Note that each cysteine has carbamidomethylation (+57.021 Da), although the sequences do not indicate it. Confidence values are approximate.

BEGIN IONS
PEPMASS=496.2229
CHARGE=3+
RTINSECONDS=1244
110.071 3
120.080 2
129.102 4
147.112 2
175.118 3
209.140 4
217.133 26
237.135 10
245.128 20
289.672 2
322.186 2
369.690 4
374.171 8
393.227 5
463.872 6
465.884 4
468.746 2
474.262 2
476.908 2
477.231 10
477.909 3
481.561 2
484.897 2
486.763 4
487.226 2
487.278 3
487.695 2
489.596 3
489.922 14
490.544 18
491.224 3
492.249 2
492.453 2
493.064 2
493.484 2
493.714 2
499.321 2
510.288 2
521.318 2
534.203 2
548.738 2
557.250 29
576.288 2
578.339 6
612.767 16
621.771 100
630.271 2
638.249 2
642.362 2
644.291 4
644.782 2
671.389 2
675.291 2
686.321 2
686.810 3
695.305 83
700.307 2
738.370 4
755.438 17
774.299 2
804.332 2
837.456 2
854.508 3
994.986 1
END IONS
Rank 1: PFECSQCGKAFR
Probability correct: 0.99
Modifications: only the fixed ones; Explained intensity: 72%; Bond coverage: 10 of 11; Neutral mass: 1485.647 Da; Stretches of unproven order: S5-Q6
Peak assignments: Imm-F at 120.080 | y1 at 175.118 | a2 at 217.133 | b2 at 245.128 | y5^2 at 289.672 | y2 at 322.186 | y6^2 at 369.690 | b3 at 374.171 | y3 at 393.227 | y11^3 at 463.872 | y8^2 at 477.231 | prec-NH3^3 at 490.544 | y4 at 521.318 | b4 at 534.203 | y9-NH3^2 at 548.738 | y9^2 at 557.250 | y5 at 578.339 | y10-H2O^2 at 612.767 | y10^2 at 621.771 | y11^2 at 695.305 | y6 at 738.370

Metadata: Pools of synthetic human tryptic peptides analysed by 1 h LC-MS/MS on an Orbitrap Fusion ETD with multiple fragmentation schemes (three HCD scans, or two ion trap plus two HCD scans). Sample details: run type: standard. Fragmentation | HCD. Sample: chemically synthesised peptides.